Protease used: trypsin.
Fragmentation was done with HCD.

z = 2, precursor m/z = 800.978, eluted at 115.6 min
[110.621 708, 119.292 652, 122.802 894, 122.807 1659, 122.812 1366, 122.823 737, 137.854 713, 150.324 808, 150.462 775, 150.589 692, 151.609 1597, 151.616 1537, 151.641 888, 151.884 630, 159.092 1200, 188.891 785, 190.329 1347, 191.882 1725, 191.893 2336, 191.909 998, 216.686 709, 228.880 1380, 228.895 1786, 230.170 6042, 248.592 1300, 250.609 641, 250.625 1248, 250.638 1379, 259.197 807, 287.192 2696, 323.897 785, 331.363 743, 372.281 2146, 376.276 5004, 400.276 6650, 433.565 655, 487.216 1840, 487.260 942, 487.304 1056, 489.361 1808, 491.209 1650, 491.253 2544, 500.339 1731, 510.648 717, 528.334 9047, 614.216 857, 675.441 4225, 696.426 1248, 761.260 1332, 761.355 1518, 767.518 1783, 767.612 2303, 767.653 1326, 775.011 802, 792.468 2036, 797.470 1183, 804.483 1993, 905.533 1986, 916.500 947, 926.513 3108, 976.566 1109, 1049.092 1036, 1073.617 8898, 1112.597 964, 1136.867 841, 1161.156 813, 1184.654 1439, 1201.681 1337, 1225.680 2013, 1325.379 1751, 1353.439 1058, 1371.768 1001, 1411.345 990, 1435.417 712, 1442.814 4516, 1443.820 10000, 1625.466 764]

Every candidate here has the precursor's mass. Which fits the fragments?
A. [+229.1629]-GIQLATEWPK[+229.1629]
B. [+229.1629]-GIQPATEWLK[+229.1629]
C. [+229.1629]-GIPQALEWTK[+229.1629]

Final answer: B, [+229.1629]-GIQPATEWLK[+229.1629]. Count of matched b and y ions: 7 for A, 16 for B and 8 for C.

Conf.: very high
Ions assigned: 159.09 W immonium, 230.17 tag ion, 259.20 a1, 287.19 b1, 372.28 a2, 376.28 y1, 400.28 b2, 489.36 y2, 500.34 a3, 528.33 b3, 675.44 y3, 696.43 b5, 792.47 parent-NH3²⁺, 797.47 b6, 804.48 y4, 905.53 y5, 926.51 b7, 976.57 y6, 1073.62 y7, 1112.60 b8, 1184.65 y8-NH3, 1201.68 y8, 1225.68 b9